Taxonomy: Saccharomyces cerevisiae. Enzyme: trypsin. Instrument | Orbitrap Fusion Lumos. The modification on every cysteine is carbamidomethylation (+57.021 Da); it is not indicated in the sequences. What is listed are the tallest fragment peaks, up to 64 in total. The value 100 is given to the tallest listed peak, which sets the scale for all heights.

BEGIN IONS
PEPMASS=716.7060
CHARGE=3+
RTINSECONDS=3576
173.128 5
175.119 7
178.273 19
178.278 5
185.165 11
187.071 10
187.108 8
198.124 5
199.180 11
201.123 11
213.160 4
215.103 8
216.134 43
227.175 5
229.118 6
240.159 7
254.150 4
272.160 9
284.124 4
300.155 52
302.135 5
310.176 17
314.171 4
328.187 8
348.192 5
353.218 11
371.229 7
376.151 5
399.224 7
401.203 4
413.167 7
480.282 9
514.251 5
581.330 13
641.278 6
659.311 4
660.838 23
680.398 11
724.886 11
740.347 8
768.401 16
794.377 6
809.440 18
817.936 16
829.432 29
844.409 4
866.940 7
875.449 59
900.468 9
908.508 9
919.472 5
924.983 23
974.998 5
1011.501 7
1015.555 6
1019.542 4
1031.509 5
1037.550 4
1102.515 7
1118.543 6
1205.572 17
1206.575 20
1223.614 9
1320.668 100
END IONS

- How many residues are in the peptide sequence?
  Peptide length = 20 residues.

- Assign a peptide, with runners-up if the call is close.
  ADLVDVSKPGEEVEVTGIYK
ID confidence: 99%

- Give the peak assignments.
  y2+ 310.176, y4+ 480.282, y5+ 581.330, y6+ 680.398, y7+ 809.440, y8+ 908.508, y9+ 1037.550, y11+ 1223.614, y12+ 1320.668, y12++ 660.838, y13++ 724.886, y14++ 768.401, y15++ 817.936, y16++ 875.449, y17++ 924.983, b2+ 187.071, b3+ 300.155, b4+ 399.224, b5+ 514.251, y9-H2O+ 1019.542, y16-NH3++ 866.940, a3+ 272.160, a4+ 371.229, internal VT-CO 173.128, internal LV-CO 185.165, internal VS 187.108, internal SK-H2O 198.124, internal VT 201.123, internal LV 213.160, internal VD 215.103, internal SK 216.134, internal DL 229.118, internal PGE 284.124, internal DVS 302.135, internal VDV 314.171, internal DLV 328.187, internal VDVS 401.203, internal PGEE 413.167, internal PGEEVE 641.278

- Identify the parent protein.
  DNA replication licensing factor MCM2 (MCM2, P29469), residues 412 to 431.

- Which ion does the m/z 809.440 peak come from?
  It is y7+ at m/z 809.440: the last 7 residues (EVTGIYK), charge 1+.

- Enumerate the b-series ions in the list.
  b2, b3, b4 and b5.